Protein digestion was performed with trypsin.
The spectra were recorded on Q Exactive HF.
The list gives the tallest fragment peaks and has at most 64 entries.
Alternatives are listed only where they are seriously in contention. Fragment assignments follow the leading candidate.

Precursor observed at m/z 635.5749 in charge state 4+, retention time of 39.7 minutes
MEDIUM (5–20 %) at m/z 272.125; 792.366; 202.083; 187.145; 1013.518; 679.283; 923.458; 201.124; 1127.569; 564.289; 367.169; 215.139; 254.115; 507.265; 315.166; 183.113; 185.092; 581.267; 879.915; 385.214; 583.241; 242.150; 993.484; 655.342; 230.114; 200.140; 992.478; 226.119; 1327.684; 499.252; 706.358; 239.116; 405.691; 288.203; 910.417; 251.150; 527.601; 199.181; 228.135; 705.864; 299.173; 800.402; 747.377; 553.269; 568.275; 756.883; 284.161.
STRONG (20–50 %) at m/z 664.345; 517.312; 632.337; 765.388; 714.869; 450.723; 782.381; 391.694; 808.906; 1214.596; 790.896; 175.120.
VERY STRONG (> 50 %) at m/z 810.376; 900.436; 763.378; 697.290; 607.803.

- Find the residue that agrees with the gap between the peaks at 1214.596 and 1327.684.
  The interval measures 113.088 and matches leucine or isoleucine (L/I), residue mass 113.084.

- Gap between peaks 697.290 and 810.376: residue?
  A residue mass of 113.084, that of leucine or isoleucine (L/I), matches the observed gap of 113.086.

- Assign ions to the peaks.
  175.120: y1, 183.113: int. LS-H2O, 187.145: int. TL-CO, 200.140: int. NI-CO, 201.124: int. LS, 202.083: int. SN, 215.139: int. TL, 228.135: int. NI, 230.114: b2, 239.116: int. HT, 251.150: int. IH, 288.203: y2, 315.166: int. LSN, 367.169: b3, 405.691: b8++, 450.723: y8++, 507.265: y9++, 517.312: y5, 564.289: y10++, 607.803: y11++, 632.337: y6, 655.342: y12-H2O++, 664.345: y12++, 679.283: b7-H2O, 697.290: b7, 705.864: y13-H2O++, 706.358: y13-NH3++, 714.869: y13++, 756.883: y14-NH3++, 763.378: y7, 765.388: y14++, 782.381: a8, 792.366: b8-H2O, 800.402: y15-NH3++, 808.906: y15++, 810.376: b8, 900.436: y8, 923.458: b9, 992.478: b10-H2O, 993.484: b10-H2O 13C, 1013.518: y9, 1127.569: y10, 1214.596: y11, 1327.684: y12

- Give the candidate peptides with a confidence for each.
  TQHTDGGLLSTTLSNIHMDSAAIR
Certainty: very strong